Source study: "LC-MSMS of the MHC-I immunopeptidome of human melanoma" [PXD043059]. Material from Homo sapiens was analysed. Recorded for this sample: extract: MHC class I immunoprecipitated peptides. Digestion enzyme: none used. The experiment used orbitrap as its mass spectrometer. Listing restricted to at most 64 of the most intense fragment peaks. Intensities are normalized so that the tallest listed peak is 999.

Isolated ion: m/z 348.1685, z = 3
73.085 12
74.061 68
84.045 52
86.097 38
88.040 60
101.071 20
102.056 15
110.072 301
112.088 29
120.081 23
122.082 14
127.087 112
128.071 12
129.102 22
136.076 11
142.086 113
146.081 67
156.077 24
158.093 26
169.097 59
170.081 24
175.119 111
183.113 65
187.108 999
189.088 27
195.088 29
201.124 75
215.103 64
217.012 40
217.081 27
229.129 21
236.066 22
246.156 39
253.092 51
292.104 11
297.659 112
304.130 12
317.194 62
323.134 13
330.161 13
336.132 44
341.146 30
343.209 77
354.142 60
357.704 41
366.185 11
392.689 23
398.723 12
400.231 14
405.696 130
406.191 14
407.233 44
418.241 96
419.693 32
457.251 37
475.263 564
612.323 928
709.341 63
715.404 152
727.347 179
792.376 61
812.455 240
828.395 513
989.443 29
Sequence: DVTDHGTAAR - secure
Molecular formula: C41H67N15O17
Theoretical neutral mass: 1041.4839 Da
Precursor error: -0.3 ppm
Source protein: Centrosomal protein of 68 kDa (CEP68, Q76N32)
Position in protein: 646-655
Species: Homo sapiens
Neutral mass: 1041.484 Da
Residues the ladder does not order: D1-V2
Identified fragments: y1 at 175.119 | y2 at 246.156 | y3 at 317.194 | y4 at 418.241 | y5 at 475.263 | y6 at 612.323 | y7 at 727.347 | y8 at 828.395 | b2 at 215.103 | y1-NH3 at 158.093 | y2-NH3 at 229.129 | y4-H2O at 400.231 | y5-H2O at 457.251 | y6-H2O^2+ at 297.659 | y7-H2O at 709.341 | y8-H2O^2+ at 405.696 | y8-NH3^2+ at 406.191 | b6-H2O^2+ at 304.130 | a1 at 88.040 | a2 at 187.108 | internal-VT-H2O at 183.113 | internal-TD-CO at 189.088 | internal-HG at 195.088 | internal-VT at 201.124 | internal-TD at 217.081 | internal-DH at 253.092 | internal-TDH-H2O at 336.132 | internal-TDH at 354.142 | immonium T at 74.061 | immonium H at 110.072 | immonium R-NH3 at 112.088